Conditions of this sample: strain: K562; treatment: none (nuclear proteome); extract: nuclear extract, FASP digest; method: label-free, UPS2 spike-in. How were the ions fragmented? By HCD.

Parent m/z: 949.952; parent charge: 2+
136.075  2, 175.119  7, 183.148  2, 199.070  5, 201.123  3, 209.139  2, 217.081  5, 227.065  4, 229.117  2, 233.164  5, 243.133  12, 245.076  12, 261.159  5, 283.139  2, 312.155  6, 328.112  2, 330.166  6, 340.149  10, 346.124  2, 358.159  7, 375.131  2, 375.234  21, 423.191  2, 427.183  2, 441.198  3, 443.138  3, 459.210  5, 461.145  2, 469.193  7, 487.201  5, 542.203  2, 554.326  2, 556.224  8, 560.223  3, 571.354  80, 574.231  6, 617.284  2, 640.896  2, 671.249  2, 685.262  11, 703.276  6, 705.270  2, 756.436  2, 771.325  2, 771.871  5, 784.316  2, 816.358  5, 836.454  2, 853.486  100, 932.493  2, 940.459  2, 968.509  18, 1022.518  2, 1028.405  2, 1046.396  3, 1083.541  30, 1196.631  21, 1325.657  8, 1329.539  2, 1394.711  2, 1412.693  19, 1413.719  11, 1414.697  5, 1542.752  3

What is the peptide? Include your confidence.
{"EDLESELDDPGQPVSLR": 0.99}

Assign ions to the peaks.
{"y1": 175.119, "internal-SL": 201.123, "a2": 217.081, "b2-H2O": 227.065, "internal-DL": 229.117, "internal-LE": 243.133, "b2": 245.076, "internal-PGQ": 283.139, "internal-DDP": 328.112, "a3": 330.166, "b3-H2O": 340.149, "internal-ESE": 346.124, "b3": 358.159, "y3": 375.234, "internal-LDDP": 441.198, "a4": 459.210, "b4-H2O": 469.193, "b4": 487.201, "y5-NH3": 554.326, "b5-H2O": 556.224, "y5": 571.354, "b5": 574.231, "b6-H2O": 685.262, "b6": 703.276, "y7": 756.436, "b7": 816.358, "y8-NH3": 836.454, "y8": 853.486, "y9": 968.509, "b9-H2O": 1028.405, "y10": 1083.541, "y11": 1196.631, "y12": 1325.657, "y13": 1412.693}

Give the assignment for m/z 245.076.
Ion b2 is the peak at m/z 245.076: the first 2 residues (ED), charge 1+.

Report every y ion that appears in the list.
y1, y3, y5, y7, y8, y9, y10, y11, y12 and y13.